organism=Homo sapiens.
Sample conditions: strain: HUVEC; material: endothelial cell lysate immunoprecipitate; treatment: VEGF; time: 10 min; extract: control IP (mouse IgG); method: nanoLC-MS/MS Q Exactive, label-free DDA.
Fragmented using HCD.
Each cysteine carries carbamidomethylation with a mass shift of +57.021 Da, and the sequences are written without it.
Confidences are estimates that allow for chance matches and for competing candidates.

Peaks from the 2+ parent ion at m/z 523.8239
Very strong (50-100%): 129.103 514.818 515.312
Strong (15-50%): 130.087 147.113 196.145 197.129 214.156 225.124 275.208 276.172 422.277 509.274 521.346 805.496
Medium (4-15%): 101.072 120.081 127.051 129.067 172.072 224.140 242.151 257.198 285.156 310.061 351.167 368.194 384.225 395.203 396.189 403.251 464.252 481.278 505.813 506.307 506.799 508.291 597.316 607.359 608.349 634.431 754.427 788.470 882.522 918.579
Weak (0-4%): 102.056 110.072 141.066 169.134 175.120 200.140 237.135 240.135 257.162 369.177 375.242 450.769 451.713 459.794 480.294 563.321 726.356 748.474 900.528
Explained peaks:
101.072 → a1+
120.081 → immonium F
129.103 → y1-H2O+
130.087 → y1-NH3+
147.113 → y1+
172.072 → internal GN
214.156 → a2+
224.140 → b2-H2O+
225.124 → b2-NH3+
242.151 → b2+
257.198 → y2-H2O+
275.208 → y2+
276.172 → internal FK
285.156 → internal LGN
375.242 → internal VFK
384.225 → internal GNIV
395.203 → b4-H2O+
396.189 → b4-NH3+
403.251 → y7++
422.277 → y3+
450.769 → b8++
459.794 → y8++
508.291 → b5-H2O+
509.274 → b5-NH3+
514.818 → precursor-H2O++
515.312 → precursor-NH3++
521.346 → y4+
607.359 → b6-H2O+
634.431 → y5+
748.474 → y6+
754.427 → b7-H2O+
788.470 → y7-NH3+
805.496 → y7+
882.522 → b8-H2O+
900.528 → b8+
918.579 → y8+
Proposed peptides: {"QLGNIVFKK": 0.99}
Theoretical neutral mass: 1045.6284 Da
Measured neutral mass: 1045.633 Da
Stretches of unproven order: none